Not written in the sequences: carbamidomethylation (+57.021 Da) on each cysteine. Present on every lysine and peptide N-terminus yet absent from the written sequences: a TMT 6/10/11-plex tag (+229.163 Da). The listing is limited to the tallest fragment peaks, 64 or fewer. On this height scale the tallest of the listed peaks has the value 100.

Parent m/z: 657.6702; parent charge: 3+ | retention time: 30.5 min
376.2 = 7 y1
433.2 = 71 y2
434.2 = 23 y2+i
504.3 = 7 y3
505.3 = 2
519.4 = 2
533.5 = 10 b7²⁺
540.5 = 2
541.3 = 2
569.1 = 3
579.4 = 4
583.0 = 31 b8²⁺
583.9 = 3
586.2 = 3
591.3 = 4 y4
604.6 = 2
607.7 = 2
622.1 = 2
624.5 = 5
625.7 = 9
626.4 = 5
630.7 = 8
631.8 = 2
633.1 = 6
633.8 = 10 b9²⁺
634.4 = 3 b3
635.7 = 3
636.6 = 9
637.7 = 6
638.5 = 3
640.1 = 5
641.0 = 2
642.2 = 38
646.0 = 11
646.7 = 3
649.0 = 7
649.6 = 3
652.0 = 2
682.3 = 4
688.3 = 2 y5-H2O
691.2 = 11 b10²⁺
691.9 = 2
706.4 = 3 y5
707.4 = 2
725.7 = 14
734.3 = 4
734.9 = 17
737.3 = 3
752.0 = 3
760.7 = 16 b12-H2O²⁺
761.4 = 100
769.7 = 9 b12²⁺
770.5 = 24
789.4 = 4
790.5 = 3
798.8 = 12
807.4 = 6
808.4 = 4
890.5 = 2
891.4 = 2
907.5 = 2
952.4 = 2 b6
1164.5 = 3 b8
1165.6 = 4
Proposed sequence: QM[Oxidation]ENGM[Oxidation]LVTDSAGK
Estimated probability: 99%
PTMs: oxidation on M2 and oxidation on M6; Precursor error: +1.7 ppm; Backbone bonds with an ion: 9 of 13; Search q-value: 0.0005; Species: Homo sapiens

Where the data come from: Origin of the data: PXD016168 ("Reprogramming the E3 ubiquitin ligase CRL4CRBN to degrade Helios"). The sample was sourced from Homo sapiens. The sample: run type: fraction series; strain: Jurkat; material: cells; health: T-cell acute lymphoblastic leukemia cell line; time: 4 hours; tmt channels: vehicle (DMSO) x3, ALV1 1 µM, ALV2 1 µM; fraction: 2. Enzyme used for proteolysis: trypsin. Measured on Orbitrap Fusion Lumos (CID). Fragments were measured at unit resolution, so match them within 0.5 m/z.